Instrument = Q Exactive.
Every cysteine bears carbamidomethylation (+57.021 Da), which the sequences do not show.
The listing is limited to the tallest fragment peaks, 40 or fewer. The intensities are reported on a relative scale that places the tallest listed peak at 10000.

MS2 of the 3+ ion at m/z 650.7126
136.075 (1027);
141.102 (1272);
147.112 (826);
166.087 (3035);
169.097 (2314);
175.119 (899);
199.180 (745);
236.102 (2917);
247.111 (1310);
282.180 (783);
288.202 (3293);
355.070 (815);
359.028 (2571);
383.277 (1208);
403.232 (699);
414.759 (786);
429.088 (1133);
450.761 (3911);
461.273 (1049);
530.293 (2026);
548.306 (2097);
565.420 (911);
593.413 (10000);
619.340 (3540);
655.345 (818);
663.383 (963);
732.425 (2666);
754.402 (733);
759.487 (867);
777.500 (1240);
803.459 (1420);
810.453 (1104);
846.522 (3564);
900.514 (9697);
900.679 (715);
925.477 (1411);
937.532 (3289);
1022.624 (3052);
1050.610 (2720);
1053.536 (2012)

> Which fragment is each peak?
int PA-CO at 141.102, y1 at 147.112, int PA at 169.097, int LPA at 282.180, b5-H2O(2+) at 288.202, b3 at 383.277, y9(2+) at 450.761, y4 at 461.273, y5-H2O at 530.293, y5 at 548.306, a5 at 565.420, b5 at 593.413, y6 at 619.340, y7 at 732.425, b7-H2O at 759.487, b7 at 777.500, y8 at 803.459, y9 at 900.514, b8 at 937.532, a9 at 1022.624, b9 at 1050.610

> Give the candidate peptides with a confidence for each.
RLLPLPSCLPALASSQVK
Reliability: 0.99
Could also be: none

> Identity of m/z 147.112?
The identity of the m/z 147.112 peak is y1: the last residue (K), charge 1+.

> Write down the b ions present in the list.
b3, b5, b7, b8 and b9.